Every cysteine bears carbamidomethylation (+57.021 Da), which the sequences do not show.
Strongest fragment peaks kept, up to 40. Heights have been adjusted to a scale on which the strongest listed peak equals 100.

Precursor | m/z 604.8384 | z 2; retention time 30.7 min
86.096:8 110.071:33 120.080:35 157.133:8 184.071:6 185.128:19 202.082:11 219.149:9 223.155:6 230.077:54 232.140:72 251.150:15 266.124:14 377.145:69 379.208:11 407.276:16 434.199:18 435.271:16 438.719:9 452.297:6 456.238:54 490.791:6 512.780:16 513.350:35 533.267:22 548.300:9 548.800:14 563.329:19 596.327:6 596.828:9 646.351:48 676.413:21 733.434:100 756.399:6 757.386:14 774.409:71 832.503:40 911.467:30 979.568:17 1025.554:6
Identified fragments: 232.14 (y2 +GR), 434.20 (y4 +SD), 533.27 (y5 +V), 646.35 (y6 +L), 774.41 (y7 +Q), 911.47 (y8 +H), 456.24 (y8++), 512.78 (y9++ +L), 548.30 (y10++ +A), 185.13 (b2 +LA), 435.27 (b4 +LH), 563.33 (b5 +Q), 676.41 (b6 +L), 756.40 (y7-H2O), 757.39 (y7-NH3), 157.13 (a2), 407.28 (a4), 596.33 (prec-NH3++), 223.16 (internal LH-CO), 251.15 (internal LH), 266.12 (internal HQ), 379.21 (internal LHQ), 86.10 (L/I immonium), 110.07 (H immonium), 596.83 (prec-NH3++ M+1)
Suggested sequence: LALHQLVSDGR (prob. 0.99)
PTMs: none
Formula: C52H89N17O16
Mass error: -4.2 ppm
Backbone bonds with an ion: 8 of 10
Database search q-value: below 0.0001
Source protein: Ribonuclease Y (rny, A0A2M8TSH2)
Precursor neutral mass: 1207.662 Da
Likely also present: NDFVGYPLRK (2+), giving 230.08 (b2), 377.15 (b3), 513.35 (y4), 733.43 (y6), 832.50 (y7), 979.57 (y8)

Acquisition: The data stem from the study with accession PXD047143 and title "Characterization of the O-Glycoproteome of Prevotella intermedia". Organism: Prevotella intermedia ATCC 25611 = DSM 20706. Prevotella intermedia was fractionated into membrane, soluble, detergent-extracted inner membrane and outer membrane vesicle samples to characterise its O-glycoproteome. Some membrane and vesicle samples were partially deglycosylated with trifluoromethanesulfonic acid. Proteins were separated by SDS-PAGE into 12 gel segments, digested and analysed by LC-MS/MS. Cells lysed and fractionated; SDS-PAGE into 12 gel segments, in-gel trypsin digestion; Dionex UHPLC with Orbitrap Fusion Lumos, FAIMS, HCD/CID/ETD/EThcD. Recorded for this sample: strain: ATCC 25611. The peptides result from digestion with trypsin. Spectra from Orbitrap Fusion Lumos.